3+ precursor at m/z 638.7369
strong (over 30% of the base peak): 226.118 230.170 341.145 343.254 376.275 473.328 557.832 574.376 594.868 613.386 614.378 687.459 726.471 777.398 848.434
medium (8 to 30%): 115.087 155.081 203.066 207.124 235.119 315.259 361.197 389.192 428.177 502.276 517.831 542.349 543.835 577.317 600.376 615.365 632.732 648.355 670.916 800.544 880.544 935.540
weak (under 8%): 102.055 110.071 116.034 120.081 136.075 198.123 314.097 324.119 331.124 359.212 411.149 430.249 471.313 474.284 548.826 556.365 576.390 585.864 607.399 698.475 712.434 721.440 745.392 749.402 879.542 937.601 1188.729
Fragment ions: 376.275 -> y1, 473.328 -> y2, 574.376 -> y3, 687.459 -> y4, 800.544 -> y5, 937.601 -> y6, 517.831 -> y7^2, 1188.729 -> y9, 594.868 -> y9^2, 343.254 -> b1, 471.313 -> b3, 542.349 -> b4, 613.386 -> b5, 726.471 -> b6, 880.544 -> b8, 557.832 -> b10^2, 614.378 -> b11^2, 670.916 -> b12^2, 721.440 -> b13^2, 556.365 -> y3-H2O, 585.864 -> y9-H2O^2, 548.826 -> b10-H2O^2, 712.434 -> b13-H2O^2, 315.259 -> a1, 698.475 -> a6, 632.732 -> precursor-H2O^3, 155.081 -> int. PG, 207.124 -> int. PH-CO, 235.119 -> int. PH, 389.192 -> int. PGPH, 502.276 -> int. PGPHL, 615.365 -> int. PGPHLL, 110.071 -> H immonium, 230.170 -> cleaved tag
Putative IDs:
1. (tmt)-LGAAAIPGPHLLTPK(tmt), almost certain
Formula: C84[13C]8H154N20[15N]2O21
Calculated mass: 1913.1868 Da
Mass error: +1.1 ppm
Explained intensity: 68%
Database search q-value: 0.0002
Neutral mass: 1913.189 Da

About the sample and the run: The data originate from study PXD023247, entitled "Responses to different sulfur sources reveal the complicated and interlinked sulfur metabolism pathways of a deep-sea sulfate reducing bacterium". The material is from Oceanidesulfovibrio marinus. Sample details: run type: fraction series; strain: CS1; material: cells. The protease here was trypsin. The instrument was Q Exactive Plus, and the fragmentation method was HCD.